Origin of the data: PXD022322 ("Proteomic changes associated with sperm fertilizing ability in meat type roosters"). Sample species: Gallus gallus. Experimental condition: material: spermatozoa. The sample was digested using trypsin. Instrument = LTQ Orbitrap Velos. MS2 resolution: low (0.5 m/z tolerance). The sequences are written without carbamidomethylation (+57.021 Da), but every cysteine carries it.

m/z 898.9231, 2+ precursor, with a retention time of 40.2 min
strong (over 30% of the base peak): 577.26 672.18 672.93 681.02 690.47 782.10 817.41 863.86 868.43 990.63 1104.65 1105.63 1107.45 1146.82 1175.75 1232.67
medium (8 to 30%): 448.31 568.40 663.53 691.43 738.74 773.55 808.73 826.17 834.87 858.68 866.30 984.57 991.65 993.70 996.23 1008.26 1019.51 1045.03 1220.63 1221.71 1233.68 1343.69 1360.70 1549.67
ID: YASDQKNNWIEEATK - 99%
PTMs: none; Elemental formula: C78H117N21O28; Precursor mass error: -3.4 ppm; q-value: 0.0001; Protein: Dynein axonemal light chain 1 (DNAL1, A0A8V0ZG63); Species: Gallus gallus; Order taken from the database: N8-W9, E12-A13
Interpreted peaks: 448.31 -> y4+, 577.26 -> y5+, 690.47 -> y6+, 990.63 -> y8+, 1104.65 -> y9+, 1232.67 -> y10+, 1360.70 -> y11+, 681.02 -> y11++, 738.74 -> y12++, 782.10 -> y13++, 817.41 -> y14++, 1107.45 -> b9+, 1220.63 -> b10+, 1549.67 -> b13+, 826.17 -> b14++, 1343.69 -> y11-NH3+, 808.73 -> y14-H2O++, 691.43 -> y6+ isotope, 991.65 -> y8+ isotope, 1105.63 -> y9+ isotope, 1221.71 -> b10+ isotope, 1233.68 -> y10+ isotope